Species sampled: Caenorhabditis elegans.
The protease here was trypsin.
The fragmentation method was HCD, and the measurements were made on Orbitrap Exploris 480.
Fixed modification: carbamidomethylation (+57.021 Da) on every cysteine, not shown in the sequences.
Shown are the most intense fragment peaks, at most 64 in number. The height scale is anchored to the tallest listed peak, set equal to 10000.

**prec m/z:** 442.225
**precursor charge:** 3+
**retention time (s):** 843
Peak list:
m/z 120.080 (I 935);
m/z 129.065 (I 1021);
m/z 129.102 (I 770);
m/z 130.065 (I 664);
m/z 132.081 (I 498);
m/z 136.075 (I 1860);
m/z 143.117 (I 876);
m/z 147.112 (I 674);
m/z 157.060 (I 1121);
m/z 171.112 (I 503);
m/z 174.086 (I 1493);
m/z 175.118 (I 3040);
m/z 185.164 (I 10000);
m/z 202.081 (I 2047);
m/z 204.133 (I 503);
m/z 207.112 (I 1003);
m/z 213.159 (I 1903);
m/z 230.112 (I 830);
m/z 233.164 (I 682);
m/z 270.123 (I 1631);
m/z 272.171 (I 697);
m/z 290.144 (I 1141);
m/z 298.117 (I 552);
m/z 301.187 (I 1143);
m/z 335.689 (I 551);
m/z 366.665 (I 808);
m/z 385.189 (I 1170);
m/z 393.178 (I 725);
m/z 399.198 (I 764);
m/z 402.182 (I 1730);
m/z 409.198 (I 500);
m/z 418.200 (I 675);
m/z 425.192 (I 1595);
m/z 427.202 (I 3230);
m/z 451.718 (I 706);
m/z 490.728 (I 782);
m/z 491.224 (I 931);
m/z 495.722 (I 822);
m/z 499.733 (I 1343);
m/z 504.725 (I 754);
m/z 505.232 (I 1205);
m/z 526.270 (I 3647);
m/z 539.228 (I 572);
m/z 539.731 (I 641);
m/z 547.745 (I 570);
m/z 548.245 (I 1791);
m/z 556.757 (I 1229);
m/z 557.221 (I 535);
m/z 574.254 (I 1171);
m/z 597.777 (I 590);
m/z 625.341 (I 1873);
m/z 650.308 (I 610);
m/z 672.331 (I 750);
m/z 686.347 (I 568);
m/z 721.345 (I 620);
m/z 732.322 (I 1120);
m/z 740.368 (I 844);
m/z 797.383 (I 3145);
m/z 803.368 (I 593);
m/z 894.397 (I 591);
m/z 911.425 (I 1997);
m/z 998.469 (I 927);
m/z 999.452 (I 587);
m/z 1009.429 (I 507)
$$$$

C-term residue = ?
Arginine [R].

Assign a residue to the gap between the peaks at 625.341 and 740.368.
For a gap of 115.027, the match is aspartate (D), with residue mass 115.027.

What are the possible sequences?
LVNSNGDVVHDR
Posterior probability: 0.99

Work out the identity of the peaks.
174.09: int(NS-28)
175.12: y1
185.16: a2
202.08: int(NS)
213.16: b2
290.14: y2
399.20: y7^2
409.20: y3-18
427.20: y3
490.73: y9-18^2
491.22: y9-17^2
499.73: y9^2
526.27: y4
547.75: y10-18^2
548.25: y10-17^2
556.76: y10^2
597.78: y11-17^2
625.34: y5
740.37: y6
797.38: y7
894.40: y8-17
911.43: y8
998.47: y9

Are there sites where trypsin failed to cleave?
None were missed.

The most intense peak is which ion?
That peak, m/z 185.164, is a2: the first 2 residues (LV), charge 1+, minus CO.

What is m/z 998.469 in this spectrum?
The peak at m/z 998.469 is the ion y9, which here means the last 9 residues (SNGDVVHDR), charge 1+.

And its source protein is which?
protein-disulfide reductase (C30H6.8, Q9XVR3), residues 141 to 152.